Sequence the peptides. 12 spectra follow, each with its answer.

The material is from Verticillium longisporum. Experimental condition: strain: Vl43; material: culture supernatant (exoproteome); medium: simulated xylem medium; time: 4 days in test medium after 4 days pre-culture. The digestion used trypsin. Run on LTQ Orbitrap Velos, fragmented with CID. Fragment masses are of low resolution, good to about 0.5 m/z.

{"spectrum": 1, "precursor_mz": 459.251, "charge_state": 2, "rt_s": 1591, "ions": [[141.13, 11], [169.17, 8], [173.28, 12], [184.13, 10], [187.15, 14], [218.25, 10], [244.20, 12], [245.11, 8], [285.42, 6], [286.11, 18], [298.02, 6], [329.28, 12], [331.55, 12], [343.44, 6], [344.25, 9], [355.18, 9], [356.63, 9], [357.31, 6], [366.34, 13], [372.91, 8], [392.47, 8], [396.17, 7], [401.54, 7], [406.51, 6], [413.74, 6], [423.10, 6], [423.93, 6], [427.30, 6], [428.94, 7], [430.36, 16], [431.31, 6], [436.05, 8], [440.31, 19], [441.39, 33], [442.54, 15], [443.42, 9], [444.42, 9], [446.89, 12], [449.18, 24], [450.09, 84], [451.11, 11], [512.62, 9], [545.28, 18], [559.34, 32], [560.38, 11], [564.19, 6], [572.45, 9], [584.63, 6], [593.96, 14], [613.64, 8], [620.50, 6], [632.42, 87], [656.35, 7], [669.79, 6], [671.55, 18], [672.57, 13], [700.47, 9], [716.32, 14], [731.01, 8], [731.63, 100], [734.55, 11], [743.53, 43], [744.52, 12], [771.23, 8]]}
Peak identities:
y2: 218.25
y4: 430.36
y5: 545.28
y6: 632.42
y7: 731.63
y7^2: 366.34
b2: 187.15
b3: 286.11
b7: 700.47
b2-H2O: 169.17
b4-H2O: 355.18
precursor-H2O^2: 450.09
y4 13C: 431.31
Candidate peptides:
* ADVSDVIAK [firm, 99%]

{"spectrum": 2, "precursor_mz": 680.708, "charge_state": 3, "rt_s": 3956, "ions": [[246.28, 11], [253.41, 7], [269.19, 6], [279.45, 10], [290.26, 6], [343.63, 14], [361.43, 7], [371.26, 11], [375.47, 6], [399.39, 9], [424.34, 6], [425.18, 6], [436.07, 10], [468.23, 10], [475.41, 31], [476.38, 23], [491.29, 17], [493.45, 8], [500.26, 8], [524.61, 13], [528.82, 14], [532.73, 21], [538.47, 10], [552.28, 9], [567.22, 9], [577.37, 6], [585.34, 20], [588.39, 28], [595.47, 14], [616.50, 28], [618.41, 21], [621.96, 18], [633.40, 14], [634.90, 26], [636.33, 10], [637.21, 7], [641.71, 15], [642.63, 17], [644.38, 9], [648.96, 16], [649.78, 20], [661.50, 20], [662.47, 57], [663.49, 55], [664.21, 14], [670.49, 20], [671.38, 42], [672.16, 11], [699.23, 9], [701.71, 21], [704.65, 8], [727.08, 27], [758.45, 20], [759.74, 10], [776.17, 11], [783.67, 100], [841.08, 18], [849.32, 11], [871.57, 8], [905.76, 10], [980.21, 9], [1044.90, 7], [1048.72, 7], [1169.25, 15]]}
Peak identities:
y2: 246.28
y3: 361.43
y4: 475.41
y5: 588.39
y6: 701.71
y7: 758.45
y8: 871.57
y14^2: 704.65
b6: 491.29
b8: 633.40
b12^2: 500.26
b13^2: 528.82
b14^2: 585.34
b16^2: 670.49
b17^2: 727.08
b18^2: 783.67
b16-H2O^2: 661.50
Candidate peptides:
* TGGTSSAAPVVAGIIGLLNDAR [good, 90%]

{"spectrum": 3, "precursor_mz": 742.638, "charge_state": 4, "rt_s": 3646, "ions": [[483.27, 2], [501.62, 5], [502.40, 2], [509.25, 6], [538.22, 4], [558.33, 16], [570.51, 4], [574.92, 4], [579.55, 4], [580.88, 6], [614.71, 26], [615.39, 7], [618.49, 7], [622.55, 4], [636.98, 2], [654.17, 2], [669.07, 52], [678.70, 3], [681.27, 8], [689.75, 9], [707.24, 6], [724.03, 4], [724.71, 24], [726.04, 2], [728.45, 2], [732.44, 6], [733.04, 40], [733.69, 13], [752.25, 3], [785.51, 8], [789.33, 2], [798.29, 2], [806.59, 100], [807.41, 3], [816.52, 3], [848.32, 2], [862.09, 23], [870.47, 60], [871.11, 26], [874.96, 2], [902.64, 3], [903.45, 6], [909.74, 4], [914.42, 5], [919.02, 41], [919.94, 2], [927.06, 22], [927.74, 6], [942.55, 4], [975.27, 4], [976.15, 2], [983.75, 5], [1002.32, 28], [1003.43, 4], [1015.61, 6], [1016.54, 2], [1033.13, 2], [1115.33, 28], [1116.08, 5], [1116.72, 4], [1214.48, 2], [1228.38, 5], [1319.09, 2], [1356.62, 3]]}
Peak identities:
y12^2: 669.07
y13^2: 733.04
y14^2: 806.59
y15^2: 870.47
y16^2: 927.06
y17^2: 983.75
y24^3: 919.02
b9: 903.45
b10: 1002.32
b11: 1115.33
b11^2: 558.33
b12^2: 614.71
b13: 1356.62
b13^2: 678.70
b14^2: 752.25
b17^2: 914.42
b10 13C: 1003.43
Candidate peptides:
* AAAPDSNFEVLLQFQPVTQSIVNHSVR [good, 90%]

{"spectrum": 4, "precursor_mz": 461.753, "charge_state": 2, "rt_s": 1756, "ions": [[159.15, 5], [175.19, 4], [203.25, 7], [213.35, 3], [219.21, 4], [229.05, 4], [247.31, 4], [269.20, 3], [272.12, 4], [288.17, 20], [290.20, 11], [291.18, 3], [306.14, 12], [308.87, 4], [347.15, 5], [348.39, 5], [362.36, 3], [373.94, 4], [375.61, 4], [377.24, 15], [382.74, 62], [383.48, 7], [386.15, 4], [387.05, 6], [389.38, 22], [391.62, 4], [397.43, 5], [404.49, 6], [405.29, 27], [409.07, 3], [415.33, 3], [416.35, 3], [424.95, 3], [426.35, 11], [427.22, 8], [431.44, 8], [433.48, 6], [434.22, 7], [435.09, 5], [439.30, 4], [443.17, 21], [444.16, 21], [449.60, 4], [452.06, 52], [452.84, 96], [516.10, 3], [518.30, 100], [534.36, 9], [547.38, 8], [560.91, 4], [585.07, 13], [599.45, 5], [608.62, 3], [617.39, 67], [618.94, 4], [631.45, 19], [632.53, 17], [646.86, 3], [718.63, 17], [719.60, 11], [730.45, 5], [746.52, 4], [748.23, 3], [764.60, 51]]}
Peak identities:
y1: 175.19
y3: 389.38
y4: 518.30
y5: 617.39
y6: 764.60
y6^2: 382.74
y7^2: 426.35
b2: 159.15
b3: 306.14
b4: 405.29
b5: 534.36
y5-H2O: 599.45
y6-H2O: 746.52
b7-H2O: 730.45
a4: 377.24
y2 or b3-H2O: 288.17
precursor-H2O^2: 452.84
Candidate peptides:
* ASFVETIR [firm, 99%]

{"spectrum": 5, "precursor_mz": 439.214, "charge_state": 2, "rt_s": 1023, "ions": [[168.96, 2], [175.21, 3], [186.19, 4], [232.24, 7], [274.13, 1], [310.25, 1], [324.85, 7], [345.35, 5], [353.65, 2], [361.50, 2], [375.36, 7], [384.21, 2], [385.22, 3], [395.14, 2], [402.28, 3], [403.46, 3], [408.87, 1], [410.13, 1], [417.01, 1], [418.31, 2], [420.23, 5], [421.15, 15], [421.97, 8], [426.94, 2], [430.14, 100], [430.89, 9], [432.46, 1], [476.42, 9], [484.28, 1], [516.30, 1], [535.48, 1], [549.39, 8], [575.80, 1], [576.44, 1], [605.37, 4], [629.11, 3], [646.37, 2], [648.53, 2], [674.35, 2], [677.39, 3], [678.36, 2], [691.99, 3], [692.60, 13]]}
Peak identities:
y1: 175.21
y2: 232.24
y3: 345.35
y4: 476.42
y5: 605.37
y6: 692.60
b2: 186.19
b4: 402.28
b6: 646.37
y6-H2O: 674.35
b4-NH3: 385.22
precursor-H2O^2: 430.14
Candidate peptides:
* ANSEMLGR [firm, 99%]

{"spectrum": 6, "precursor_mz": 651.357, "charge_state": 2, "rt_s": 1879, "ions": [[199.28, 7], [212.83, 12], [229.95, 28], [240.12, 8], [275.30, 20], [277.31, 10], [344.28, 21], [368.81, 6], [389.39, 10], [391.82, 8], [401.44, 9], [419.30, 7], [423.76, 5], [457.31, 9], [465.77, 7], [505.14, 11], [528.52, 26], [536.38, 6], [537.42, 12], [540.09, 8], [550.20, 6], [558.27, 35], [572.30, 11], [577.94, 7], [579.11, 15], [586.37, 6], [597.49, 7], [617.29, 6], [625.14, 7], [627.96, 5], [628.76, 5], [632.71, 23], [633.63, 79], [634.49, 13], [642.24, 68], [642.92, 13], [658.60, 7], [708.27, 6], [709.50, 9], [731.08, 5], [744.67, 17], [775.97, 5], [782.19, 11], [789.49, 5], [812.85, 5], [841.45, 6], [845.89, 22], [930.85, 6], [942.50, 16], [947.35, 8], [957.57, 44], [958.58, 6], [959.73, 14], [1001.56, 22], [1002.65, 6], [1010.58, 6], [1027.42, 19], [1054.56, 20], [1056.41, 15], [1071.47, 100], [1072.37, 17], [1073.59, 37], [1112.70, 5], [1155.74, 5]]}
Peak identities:
y3: 275.30
y8: 744.67
y10: 959.73
y11: 1073.59
y11^2: 537.42
b4: 457.31
b10: 1027.42
b12: 1155.74
y11-H2O^2: 528.52
b10-NH3: 1010.58
b5 or y6: 558.27
precursor-H2O^2: 642.24
Candidate peptides:
* VENNTSVLGLGAK [firm, 99%]

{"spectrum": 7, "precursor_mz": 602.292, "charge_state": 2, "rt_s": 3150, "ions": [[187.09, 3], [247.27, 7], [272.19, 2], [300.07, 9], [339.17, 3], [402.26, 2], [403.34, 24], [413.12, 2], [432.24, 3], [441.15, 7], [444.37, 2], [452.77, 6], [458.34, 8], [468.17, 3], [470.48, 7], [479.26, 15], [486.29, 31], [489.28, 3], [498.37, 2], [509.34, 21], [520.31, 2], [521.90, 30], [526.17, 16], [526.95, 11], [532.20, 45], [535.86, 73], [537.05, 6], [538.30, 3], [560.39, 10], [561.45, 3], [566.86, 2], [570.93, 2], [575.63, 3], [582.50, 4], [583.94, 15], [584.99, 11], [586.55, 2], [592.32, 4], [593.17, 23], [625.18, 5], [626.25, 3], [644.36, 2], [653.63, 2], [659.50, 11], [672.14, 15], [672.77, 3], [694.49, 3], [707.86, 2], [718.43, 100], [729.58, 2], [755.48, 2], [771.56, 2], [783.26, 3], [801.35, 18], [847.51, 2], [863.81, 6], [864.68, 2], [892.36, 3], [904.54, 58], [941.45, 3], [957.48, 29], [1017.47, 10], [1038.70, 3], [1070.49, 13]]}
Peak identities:
y2: 247.27
y3: 403.34
y4: 532.20
y5: 718.43
y6: 904.54
y6^2: 452.77
y7: 1017.47
y7^2: 509.34
b2: 187.09
b3: 300.07
b4: 486.29
b5: 672.14
b6: 801.35
b7: 957.48
b7^2: 479.26
b8: 1070.49
b8^2: 535.86
b4-H2O: 468.17
b6-H2O: 783.26
a3: 272.19
a5: 644.36
precursor-H2O^2: 593.17
Candidate peptides:
* GELWWERLD [firm, 99%]

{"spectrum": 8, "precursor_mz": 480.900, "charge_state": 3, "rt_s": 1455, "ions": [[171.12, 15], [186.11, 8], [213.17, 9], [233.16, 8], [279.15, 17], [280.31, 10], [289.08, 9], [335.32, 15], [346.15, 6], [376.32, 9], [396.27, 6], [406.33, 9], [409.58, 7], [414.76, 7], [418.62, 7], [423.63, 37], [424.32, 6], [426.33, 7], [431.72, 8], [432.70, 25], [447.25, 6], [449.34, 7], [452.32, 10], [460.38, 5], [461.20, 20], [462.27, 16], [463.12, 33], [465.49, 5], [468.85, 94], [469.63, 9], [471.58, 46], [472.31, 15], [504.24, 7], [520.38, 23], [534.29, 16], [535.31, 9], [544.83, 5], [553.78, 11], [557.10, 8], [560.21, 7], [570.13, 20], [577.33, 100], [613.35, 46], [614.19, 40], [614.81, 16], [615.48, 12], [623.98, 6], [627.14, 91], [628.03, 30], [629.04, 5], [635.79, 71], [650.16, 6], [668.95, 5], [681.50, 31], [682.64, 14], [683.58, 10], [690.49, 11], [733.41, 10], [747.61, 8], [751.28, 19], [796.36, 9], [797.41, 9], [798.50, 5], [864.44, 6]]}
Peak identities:
y2: 335.32
y3: 406.33
y4: 520.38
y5: 577.33
y6: 690.49
y7^2: 396.27
y12^2: 635.79
b2: 171.12
b8: 751.28
b8^2: 376.32
b9: 864.44
b9^2: 432.70
b10^2: 461.20
b12^2: 553.78
y5-NH3: 560.21
b8-H2O: 733.41
b10-H2O^2: 452.32
b12-H2O^2: 544.83
Candidate peptides:
* AVSGTAYTIGNAC(+57.02)R [firm, 99%]

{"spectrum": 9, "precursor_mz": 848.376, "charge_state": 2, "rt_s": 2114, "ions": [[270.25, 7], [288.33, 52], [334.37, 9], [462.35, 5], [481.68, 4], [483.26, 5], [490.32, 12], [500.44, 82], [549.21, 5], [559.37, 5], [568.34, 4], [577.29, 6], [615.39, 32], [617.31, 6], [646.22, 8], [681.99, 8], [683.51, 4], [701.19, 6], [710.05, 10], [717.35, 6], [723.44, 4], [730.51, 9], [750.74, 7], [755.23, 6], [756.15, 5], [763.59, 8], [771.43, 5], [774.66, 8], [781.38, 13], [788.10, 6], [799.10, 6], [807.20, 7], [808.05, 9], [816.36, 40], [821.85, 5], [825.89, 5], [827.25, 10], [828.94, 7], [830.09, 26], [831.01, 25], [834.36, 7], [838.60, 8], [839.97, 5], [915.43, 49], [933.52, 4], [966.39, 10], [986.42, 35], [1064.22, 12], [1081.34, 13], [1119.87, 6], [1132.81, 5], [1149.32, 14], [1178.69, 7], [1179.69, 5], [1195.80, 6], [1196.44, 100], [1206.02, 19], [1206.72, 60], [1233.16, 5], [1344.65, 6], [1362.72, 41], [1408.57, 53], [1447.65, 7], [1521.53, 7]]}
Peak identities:
y2: 288.33
y4: 500.44
y5: 615.39
y6: 730.51
y8: 915.43
y9: 986.42
y10: 1149.32
y11: 1206.72
y13: 1362.72
y13^2: 681.99
b2: 334.37
b4: 490.32
b6: 710.05
b7: 781.38
b9: 966.39
b10: 1081.34
b11: 1196.44
b13: 1408.57
b14: 1521.53
y2-H2O: 270.25
y4-NH3: 483.26
y13-H2O: 1344.65
b8-H2O: 834.36
b11-H2O: 1178.69
a4: 462.35
b11-H2O 13C: 1179.69
Candidate peptides:
* WM(+15.99)GVGYAANDDPDIR [firm, 99%]

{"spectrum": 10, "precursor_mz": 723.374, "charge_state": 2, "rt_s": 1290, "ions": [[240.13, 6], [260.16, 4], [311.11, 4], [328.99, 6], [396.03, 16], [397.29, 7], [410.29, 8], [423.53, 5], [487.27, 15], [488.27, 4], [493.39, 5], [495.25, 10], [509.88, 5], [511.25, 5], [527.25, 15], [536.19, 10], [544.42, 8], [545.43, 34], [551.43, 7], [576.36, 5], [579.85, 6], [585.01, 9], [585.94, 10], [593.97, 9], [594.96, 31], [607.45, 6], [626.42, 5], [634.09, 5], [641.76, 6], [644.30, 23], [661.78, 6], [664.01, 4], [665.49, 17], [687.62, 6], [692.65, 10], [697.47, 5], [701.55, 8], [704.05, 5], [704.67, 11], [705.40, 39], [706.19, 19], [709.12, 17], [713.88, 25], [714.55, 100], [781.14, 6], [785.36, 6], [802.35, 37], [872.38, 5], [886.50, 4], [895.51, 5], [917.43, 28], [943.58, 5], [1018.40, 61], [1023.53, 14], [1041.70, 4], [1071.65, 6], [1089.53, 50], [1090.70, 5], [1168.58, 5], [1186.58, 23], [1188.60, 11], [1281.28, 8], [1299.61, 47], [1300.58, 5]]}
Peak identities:
y2: 260.16
y4: 551.43
y5: 665.49
y6: 802.35
y7: 917.43
y8: 1018.40
y8^2: 509.88
y9: 1089.53
y9^2: 545.43
y10: 1188.60
y10^2: 594.96
b7: 644.30
b9: 895.51
b10: 1023.53
b11: 1186.58
b11^2: 593.97
b12: 1299.61
y6-NH3: 785.36
y9-H2O: 1071.65
y10-H2O^2: 585.94
b3-H2O: 240.13
b5-H2O: 410.29
b6-H2O: 511.25
b7-H2O: 626.42
b11-H2O: 1168.58
precursor-H2O^2: 714.55
y9 13C: 1090.70
b12 13C: 1300.58
Candidate peptides:
* GTVVATDHNQYIK [firm, 99%]

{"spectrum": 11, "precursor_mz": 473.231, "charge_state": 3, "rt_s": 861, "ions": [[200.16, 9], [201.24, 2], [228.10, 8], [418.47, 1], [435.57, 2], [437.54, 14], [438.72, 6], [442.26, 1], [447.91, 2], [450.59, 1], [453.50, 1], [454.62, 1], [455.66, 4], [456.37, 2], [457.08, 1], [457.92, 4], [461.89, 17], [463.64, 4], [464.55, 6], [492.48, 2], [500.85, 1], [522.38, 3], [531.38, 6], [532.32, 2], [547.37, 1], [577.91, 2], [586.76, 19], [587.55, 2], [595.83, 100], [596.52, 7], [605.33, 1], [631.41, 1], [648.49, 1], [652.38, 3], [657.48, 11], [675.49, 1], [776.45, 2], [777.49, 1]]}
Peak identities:
y9^2: 531.38
y10^2: 595.83
y11^2: 652.38
b2: 228.10
y8-H2O^2: 457.92
y9-H2O^2: 522.38
y10-H2O^2: 586.76
a2 or y2-H2O: 200.16
Candidate peptides:
* NIEEEKQEEAAK [firm, 99%]

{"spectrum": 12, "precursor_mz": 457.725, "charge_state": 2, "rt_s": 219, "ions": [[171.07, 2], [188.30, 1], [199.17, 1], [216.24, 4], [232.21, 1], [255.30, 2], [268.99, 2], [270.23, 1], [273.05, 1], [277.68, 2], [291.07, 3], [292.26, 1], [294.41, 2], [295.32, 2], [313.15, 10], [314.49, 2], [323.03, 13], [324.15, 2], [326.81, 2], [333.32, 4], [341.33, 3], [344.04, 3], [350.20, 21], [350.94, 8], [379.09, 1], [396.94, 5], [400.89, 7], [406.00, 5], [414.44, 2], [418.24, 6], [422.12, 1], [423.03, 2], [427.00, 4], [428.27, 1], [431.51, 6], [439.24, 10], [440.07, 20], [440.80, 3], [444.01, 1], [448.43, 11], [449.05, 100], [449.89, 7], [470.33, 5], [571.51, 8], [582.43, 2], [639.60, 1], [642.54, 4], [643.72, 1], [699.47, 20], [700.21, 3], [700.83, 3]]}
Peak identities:
y3: 333.32
y4: 470.33
y5: 571.51
y6: 642.54
y7: 699.47
y7^2: 350.20
y8^2: 400.89
b2: 216.24
b3-H2O: 255.30
precursor-H2O^2: 449.05
y6 13C: 643.72
Candidate peptides:
* NTGATHTGR [firm, 99%]